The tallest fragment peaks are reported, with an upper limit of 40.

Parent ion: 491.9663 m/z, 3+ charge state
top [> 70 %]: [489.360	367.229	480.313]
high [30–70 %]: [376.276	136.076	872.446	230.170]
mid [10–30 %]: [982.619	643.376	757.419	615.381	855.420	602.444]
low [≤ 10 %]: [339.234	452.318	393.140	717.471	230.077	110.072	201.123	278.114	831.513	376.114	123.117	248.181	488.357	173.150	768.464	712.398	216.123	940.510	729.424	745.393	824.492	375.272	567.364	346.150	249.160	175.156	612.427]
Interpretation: (tmt)-HIYNDILK(tmt)
Estimated probability: 99%
Modified residues: a TMT 6/10/11-plex tag on the N-terminus and a TMT 6/10/11-plex tag on K8
Elemental formula: C63[13C]8H114N14[15N]2O17
Monoisotopic mass: 1472.8757 Da
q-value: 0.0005
Measured neutral mass: 1472.877 Da
Stretches of unproven order: none
Annotated peaks:
| m/z | ion |
|---|---|
| 376.276 | y1 |
| 489.360 | y2 |
| 602.444 | y3 |
| 717.471 | y4 |
| 831.513 | y5 |
| 367.229 | b1 |
| 480.313 | b2 |
| 643.376 | b3 |
| 757.419 | b4 |
| 872.446 | b5 |
| 855.420 | b5-NH3 |
| 339.234 | a1 |
| 452.318 | a2 |
| 615.381 | a3 |
| 729.424 | a4 |
| 230.077 | internal-ND |
| 278.114 | internal-YN |
| 393.140 | internal-YND |
| 110.072 | imm(H) |
| 136.076 | imm(Y) |
| 230.170 | whole tag |

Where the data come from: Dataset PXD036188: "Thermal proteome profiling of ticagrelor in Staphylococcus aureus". Species: Staphylococcus aureus. Digestion of the proteins employed trypsin. Instrument | Q Exactive.